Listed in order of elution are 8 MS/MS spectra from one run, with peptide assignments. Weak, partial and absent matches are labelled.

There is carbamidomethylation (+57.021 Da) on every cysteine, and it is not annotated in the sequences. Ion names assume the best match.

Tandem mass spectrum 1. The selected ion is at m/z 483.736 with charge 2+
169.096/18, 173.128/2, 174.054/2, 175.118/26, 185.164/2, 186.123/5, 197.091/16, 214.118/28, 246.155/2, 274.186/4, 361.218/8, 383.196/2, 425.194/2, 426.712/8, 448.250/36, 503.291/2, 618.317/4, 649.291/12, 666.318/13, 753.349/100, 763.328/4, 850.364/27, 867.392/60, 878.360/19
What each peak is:
753.35	y6
867.39	y7
448.25	y4
214.12	b2
850.36	y7-NH3
175.12	y1
197.09	b2-NH3
666.32	y5
649.29	y5-NH3
361.22	y3
186.12	a2
274.19	y2
425.19	y7-H2O²⁺
Suggested sequence: VNSW(+31.99)SSVR, strong, 90%
Elemental formula: C40H63N13O15

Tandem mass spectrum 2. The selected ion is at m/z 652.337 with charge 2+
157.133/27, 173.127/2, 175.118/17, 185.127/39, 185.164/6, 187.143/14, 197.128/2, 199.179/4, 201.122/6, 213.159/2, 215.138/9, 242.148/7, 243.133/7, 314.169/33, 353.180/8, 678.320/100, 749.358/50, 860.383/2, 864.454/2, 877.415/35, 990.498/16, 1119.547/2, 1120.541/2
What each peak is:
678.32	y6
749.36	y7
185.13	b2
877.42	y8
314.17	b3
157.13	a2
175.12	y1
990.50	y9
215.14	int LE-CO
243.13	int LE
242.15	int LQ
860.38	y8-NH3
1120.54	y10 iso1
1119.55	y10
Suggested sequence: ALELQAPGVM(+31.99)SR, moderate, 80%

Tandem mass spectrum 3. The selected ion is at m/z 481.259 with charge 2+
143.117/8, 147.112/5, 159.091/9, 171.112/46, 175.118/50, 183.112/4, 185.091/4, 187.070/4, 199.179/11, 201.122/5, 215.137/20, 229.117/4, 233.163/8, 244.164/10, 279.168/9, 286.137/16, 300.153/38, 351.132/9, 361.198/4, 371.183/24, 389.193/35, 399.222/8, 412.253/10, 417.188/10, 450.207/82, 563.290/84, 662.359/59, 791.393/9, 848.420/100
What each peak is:
848.42	y7
563.29	y4
450.21	y3
662.36	y5
175.12	y1
171.11	b2
300.15	b3
286.14	int GEV
791.39	y6
159.09	imm(W)
143.12	a2
399.22	b4
201.12	int EV-CO
187.07	int GE
229.12	int EV
Suggested sequence: IGEVLGW(+31.99)R, strong, 85%
Elemental formula: C43H68N12O13

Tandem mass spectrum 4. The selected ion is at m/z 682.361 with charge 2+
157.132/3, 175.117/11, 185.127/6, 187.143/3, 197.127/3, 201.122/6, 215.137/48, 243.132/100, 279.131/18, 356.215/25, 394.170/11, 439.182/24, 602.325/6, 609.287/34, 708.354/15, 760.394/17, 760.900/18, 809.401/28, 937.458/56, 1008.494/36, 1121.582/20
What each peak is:
243.13	b2
937.46	y9
215.14	a2
1008.49	y10
609.29	y5
809.40	y7
356.22	b3
439.18	y3
1121.58	y11
708.35	y6
201.12	int TV
185.13	int LA
157.13	int LA-CO
Suggested sequence: LELAGATVGIM(+31.99)EK, strong, 90%
Elemental formula: C58H102N14O21S

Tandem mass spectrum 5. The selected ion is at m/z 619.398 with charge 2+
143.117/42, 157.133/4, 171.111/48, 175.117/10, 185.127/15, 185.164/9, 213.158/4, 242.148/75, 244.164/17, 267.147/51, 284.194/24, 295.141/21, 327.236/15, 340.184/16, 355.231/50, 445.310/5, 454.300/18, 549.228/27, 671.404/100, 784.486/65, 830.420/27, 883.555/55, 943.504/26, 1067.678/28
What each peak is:
671.40	y6
242.15	b3
784.49	y7
883.56	y8
355.23	b4
171.11	b2
143.12	a2
1067.68	y10
284.19	int VAL
454.30	b5
340.18	int IPE
185.13	int AL
327.24	a4
185.16	int LV-CO
445.31	y4
213.16	int LV
157.13	int AL-CO
Suggested sequence: AVALVIPELKGK, very strong, 99%
Elemental formula: C58H104N14O15

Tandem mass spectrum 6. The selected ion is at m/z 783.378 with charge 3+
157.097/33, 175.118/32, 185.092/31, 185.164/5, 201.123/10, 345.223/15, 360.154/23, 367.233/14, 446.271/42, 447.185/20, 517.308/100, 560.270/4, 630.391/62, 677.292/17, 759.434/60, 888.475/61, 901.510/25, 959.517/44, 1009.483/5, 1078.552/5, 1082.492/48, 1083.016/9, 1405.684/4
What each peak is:
517.31	y5
630.39	y6
888.48	y8
759.43	y7
959.52	y9
446.27	y4
157.10	a2
175.12	y1
185.09	b2
360.15	int PFD
447.19	b4
345.22	y3
560.27	b5
1405.68	y15
Suggested sequence: SPFDLVM(+15.99)HGGSGSTAEEIATAVR, very strong, 98%
Elemental formula: C99H158N28O36S

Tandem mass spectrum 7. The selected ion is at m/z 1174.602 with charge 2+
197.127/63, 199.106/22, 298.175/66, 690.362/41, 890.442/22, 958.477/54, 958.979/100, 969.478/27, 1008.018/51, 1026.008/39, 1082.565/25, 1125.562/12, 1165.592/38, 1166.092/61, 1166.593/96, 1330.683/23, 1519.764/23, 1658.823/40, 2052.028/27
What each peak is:
958.98	b18²⁺ iso1
1166.59	p-NH3²⁺ iso1
298.18	b3
197.13	b2
1166.09	p-NH3²⁺
958.48	b18²⁺
1008.02	b19²⁺
690.36	y6
1658.82	b16
1026.01	y19²⁺
969.48	b10
1082.57	b11
1330.68	b13
199.11	int PT
890.44	y8
Suggested sequence: VPTPTGSLTDLTFQAEKEVSVE, moderate, 80%; alternatively PVTPTGSLTDLTFQAEKEVSVE, very weak, 10%
The order of two neighbouring residues is in doubt.

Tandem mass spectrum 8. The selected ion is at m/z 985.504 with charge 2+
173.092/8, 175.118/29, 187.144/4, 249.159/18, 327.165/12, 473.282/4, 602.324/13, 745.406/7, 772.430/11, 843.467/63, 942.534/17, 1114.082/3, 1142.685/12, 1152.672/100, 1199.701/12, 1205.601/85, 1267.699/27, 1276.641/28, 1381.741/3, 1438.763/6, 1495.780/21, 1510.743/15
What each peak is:
1152.67	y12
843.47	y9
175.12	y1
1267.70	y13
942.53	y10
602.32	y6
772.43	y8
473.28	y5
Suggested sequence: GTGLMGAN(+0.98)DPLVAAVEAAGVR, strong, 85%
Elemental formula: C83H140N24O29S

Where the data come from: Proteins were proteolysed with trypsin. Instrument used: Q Exactive.